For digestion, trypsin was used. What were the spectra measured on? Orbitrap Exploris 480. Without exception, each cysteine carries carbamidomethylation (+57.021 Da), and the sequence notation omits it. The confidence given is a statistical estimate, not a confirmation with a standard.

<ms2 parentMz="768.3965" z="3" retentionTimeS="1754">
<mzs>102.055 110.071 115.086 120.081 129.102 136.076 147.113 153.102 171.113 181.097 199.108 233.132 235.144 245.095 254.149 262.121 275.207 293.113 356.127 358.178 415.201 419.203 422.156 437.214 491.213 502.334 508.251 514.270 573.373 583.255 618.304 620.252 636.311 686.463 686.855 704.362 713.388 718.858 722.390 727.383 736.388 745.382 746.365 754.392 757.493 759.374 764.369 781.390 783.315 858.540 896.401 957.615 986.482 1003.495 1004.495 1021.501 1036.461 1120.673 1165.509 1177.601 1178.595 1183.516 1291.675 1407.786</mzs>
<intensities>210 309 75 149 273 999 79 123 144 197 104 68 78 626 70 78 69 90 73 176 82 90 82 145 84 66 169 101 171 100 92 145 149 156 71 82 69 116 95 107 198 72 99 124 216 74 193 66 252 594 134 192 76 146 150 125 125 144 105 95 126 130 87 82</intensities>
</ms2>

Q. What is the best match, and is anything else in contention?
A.
  PTYEEYLGTEYVTAIANLKK (confidence 0.99)

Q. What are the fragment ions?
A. Imm-Y 136.076, y8+ 858.540, y1-H2O+ 129.102, b6+ 783.315, y7+ 757.493, Imm-E 102.055, b2-H2O+ 181.097, y9+ 957.615, y5+ 573.373, y6+ 686.463, b5+ 620.252, y10+ 1120.673, a2+ 171.113, b7+ 896.401, b10+ 1183.516, b9-H2O+ 1036.461, b10-H2O+ 1165.509, b2+ 199.108, int YE 293.113, b4+ 491.213, int YEE 422.156, y13+ 1407.786, y1+ 147.113, y2+ 275.207, y4+ 502.334

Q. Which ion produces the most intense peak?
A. The peak at m/z 136.076 is assigned to Imm-Y, which represents the immonium ion of tyrosine.

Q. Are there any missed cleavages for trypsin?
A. Yes; the enzyme missed 1, after K19.

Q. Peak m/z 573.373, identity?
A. The signal at m/z 573.373 is annotated y5+: the last 5 residues (ANLKK), charge 1+.